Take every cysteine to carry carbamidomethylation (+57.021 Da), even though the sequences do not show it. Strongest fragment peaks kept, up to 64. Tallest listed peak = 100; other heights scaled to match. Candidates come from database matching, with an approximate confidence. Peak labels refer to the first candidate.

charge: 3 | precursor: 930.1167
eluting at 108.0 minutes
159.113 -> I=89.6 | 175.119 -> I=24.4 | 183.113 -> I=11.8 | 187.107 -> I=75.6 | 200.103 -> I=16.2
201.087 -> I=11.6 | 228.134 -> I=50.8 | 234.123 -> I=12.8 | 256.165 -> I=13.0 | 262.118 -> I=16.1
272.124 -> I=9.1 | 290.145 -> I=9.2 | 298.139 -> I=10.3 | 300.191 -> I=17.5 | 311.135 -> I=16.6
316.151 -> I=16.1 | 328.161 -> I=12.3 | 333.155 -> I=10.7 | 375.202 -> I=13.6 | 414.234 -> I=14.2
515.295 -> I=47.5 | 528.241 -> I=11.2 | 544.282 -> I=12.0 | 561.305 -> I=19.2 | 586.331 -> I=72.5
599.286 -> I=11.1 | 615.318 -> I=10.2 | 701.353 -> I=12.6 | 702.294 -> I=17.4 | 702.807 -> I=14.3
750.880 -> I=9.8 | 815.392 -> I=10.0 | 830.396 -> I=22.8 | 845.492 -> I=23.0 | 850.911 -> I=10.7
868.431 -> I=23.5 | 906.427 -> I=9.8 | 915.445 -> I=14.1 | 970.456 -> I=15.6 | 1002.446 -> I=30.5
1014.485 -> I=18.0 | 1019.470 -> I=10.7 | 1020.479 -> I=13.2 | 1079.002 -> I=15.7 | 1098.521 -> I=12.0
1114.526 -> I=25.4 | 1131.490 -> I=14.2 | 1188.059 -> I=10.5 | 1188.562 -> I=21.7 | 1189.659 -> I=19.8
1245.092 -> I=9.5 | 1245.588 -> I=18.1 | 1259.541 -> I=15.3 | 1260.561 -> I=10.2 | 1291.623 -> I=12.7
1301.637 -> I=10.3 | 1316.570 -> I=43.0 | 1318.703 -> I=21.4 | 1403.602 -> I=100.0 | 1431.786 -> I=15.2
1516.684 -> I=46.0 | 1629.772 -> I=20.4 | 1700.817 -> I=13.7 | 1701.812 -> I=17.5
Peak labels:
175.12 y1
290.15 y2
515.30 y4
586.33 y5
701.35 y6
830.40 y7
1002.45 y9
1131.49 y10
1259.54 y12
1316.57 y13
1403.60 y14
702.29 y14^2+
1516.68 y15
1629.77 y16
815.39 y16^2+
1700.82 y17
850.91 y17^2+
1014.49 y20^2+
1079.00 y21^2+
1114.53 y22^2+
1188.06 y23^2+
1245.09 y24^2+
1301.64 y25^2+
187.11 b2
300.19 b3
414.23 b4
561.31 b5
906.43 y18-NH3^2+
970.46 y19-NH3^2+
544.28 b5-NH3
615.32 b6-NH3
159.11 a2
200.10 internal AQ
201.09 internal AE
228.13 internal LN
234.12 internal NF-CO
262.12 internal NF
272.12 internal AEA
328.16 internal AQQ
333.16 internal NFA
375.20 internal LNF
1188.56 y23^2+ iso1
1245.59 y24^2+ iso1
1701.81 y17 iso1
Suggested sequence: SVLNFAEAQQALISGGAEGDEDAPKDR
Confidence: 99%
Modified residues: none; Precursor error: -1.0 ppm; Matched intensity: 79%; Backbone bonds with an ion: 20 of 26; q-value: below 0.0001; Species: Ruegeria pomeroyi; Neutral mass: 2787.328 Da

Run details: Species listed for the study: Alteromonas macleodii and Ruegeria pomeroyi DSS-3. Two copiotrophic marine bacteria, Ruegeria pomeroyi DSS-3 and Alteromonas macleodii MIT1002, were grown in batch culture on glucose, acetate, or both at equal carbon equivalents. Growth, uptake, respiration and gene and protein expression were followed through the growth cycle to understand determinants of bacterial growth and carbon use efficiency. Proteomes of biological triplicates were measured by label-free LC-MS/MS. Sample details: strain: DSS-3; material: cells; medium: acetate. Proteins were digested with trypsin. Recorded on Orbitrap Fusion.